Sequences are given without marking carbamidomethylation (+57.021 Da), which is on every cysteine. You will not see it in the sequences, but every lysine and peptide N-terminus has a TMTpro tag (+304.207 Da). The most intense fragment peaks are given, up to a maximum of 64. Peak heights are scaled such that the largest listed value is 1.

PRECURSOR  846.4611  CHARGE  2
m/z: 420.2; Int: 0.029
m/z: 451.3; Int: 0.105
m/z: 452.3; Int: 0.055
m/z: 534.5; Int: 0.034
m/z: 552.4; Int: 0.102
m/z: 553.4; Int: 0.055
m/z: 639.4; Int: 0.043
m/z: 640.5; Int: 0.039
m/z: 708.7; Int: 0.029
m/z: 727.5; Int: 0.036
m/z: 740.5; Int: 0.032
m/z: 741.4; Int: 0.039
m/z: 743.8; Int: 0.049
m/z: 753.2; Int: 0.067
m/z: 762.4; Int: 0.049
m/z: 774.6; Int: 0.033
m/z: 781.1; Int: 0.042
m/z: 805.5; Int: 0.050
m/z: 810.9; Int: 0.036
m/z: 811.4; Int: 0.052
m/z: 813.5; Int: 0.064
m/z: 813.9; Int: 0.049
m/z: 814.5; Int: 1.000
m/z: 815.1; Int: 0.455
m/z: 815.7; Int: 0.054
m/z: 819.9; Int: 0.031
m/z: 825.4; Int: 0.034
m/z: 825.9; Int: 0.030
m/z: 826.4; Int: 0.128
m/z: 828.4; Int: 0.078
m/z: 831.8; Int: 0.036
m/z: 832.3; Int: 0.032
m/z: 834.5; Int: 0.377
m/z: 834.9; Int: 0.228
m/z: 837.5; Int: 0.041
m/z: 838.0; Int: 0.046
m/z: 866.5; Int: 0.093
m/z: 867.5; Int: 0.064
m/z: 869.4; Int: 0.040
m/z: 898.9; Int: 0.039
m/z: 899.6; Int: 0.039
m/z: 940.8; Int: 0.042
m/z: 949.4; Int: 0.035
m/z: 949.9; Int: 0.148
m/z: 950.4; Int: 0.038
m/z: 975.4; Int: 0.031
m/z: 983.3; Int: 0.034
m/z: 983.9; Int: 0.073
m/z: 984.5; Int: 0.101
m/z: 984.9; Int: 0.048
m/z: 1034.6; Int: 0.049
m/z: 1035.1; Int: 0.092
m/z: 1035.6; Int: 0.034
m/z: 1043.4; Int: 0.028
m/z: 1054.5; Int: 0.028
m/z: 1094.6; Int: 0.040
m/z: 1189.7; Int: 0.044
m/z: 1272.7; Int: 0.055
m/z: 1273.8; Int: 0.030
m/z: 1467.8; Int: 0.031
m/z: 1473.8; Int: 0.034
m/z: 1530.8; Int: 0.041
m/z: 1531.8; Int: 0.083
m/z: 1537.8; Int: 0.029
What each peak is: y1 +K = 451.3 | y3 +EM[Oxidation] = 727.5 | y4 +V = 826.4 | y6 +LD = 1054.5 | y8 +FA = 1272.7 | b1 +D = 420.2 | b5 = 866.5 | b7 +VE = 1094.6 | p-H2O²⁺ = 837.5 | b5 isotope = 867.5 | y8 isotope = 1273.8
Candidate peptides:
1. DFALDVEM[Oxidation]K (strong, 90%)
Error: -1.2 ppm
Intensity explained: 13%
Bonds covered: 6 of 8
Species: Homo sapiens

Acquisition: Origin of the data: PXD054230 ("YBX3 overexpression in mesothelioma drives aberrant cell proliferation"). Taxonomy: Homo sapiens. Recorded for this sample: material: cultured cells; extract: OOPS interface (RNA-bound proteins); mixed conditions: mesothelioma patient-derived cell lines 7T, 8T, 13T and healthy primary control cells. The protein sample was treated with trypsin for digestion. Setup: Orbitrap Fusion Lumos, CID. Fragments were measured at unit resolution, so match them within 0.5 m/z.